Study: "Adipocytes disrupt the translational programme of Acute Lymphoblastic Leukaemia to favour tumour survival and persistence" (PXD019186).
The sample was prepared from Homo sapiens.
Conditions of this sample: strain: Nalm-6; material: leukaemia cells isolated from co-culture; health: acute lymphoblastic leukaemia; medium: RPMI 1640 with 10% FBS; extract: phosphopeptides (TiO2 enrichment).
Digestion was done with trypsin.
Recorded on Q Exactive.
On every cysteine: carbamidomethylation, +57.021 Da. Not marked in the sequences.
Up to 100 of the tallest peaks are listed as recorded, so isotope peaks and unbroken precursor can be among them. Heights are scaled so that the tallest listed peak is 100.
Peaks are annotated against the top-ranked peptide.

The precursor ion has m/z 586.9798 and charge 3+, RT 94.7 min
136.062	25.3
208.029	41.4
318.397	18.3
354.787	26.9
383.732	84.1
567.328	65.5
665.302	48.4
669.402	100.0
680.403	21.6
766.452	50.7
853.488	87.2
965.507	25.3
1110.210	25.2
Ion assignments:
383.732,y7++
567.328,b5-H3PO4
665.302,b5
669.402,y6
680.403,b6-H3PO4
766.452,y7
853.488,y8
Possible identities:
1. RLS(+79.97)LDIQSPPNIGLR	strong
Calculated monoisotopic mass: 1757.9189 Da; Precursor error: -0.8 ppm; Matched intensity: 74%; Protein's organism: Homo sapiens; Observed mass: 1757.918 Da; Order not fixed by the main ion series: R1-D5, I6-Q7, P10-R15